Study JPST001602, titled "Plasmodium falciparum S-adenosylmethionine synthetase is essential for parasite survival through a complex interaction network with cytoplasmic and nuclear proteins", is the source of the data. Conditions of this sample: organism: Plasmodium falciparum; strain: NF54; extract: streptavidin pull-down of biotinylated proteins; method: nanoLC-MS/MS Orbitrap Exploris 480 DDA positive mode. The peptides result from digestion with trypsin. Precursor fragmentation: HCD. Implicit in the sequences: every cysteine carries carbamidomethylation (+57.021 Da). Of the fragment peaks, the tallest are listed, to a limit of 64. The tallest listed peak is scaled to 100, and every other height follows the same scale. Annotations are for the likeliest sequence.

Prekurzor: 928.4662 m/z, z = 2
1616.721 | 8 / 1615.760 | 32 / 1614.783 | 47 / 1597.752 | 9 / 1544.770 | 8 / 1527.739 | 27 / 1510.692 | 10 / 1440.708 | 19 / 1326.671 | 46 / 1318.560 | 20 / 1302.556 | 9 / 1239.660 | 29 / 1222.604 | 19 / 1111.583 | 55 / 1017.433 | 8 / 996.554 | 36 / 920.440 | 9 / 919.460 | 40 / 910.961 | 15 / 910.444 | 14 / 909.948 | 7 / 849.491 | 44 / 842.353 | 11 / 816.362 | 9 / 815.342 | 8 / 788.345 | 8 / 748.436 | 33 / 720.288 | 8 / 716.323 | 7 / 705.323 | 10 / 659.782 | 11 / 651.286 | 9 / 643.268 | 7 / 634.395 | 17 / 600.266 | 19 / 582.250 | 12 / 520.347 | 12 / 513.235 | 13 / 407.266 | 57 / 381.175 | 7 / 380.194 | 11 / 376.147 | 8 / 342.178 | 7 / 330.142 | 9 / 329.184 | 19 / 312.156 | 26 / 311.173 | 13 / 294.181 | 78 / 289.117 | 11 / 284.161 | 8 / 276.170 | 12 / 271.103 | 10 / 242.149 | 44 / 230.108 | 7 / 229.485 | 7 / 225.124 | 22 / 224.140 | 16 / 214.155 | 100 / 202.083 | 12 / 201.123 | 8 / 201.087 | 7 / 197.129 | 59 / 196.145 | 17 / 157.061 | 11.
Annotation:
* 294.181 = y2 +FK
* 407.266 = y3 +L
* 520.347 = y4 +I
* 634.395 = y5 +N
* 748.436 = y6 +N
* 849.491 = y7 +T
* 996.554 = y8 +F
* 1111.583 = y9 +D
* 1239.660 = y10 +Q
* 1326.671 = y11 +S
* 1440.708 = y12 +N
* 1527.739 = y13 +S
* 1614.783 = y14 +S
* 242.149 = b2 +QL
* 329.184 = b3 +S
* 276.170 = y2-H2O
* 1222.604 = y10-NH3
* 1597.752 = y14-NH3
* 224.140 = b2-H2O
* 225.124 = b2-NH3
* 311.173 = b3-H2O
* 312.156 = b3-NH3
* 513.235 = b5-NH3
* 600.266 = b6-NH3
* 842.353 = b8-H2O
* 1318.560 = b12-H2O
* 214.155 = a2
* 919.460 = p-H2O^2
* 201.123 = int(LS)
* 202.083 = int(SN)
* 271.103 = int(SSN-H2O)
* 289.117 = int(SSN)
* 330.142 = int(NSQ)
* 342.178 = int(NNI)
* 376.147 = int(SSNS)
Proposed peptides:
* QLSSNSQDFTNNILFK | very high
Calculated mass: 1854.9112 Da | Bonds covered: 13 of 15 | Precursor neutral mass: 1854.918 Da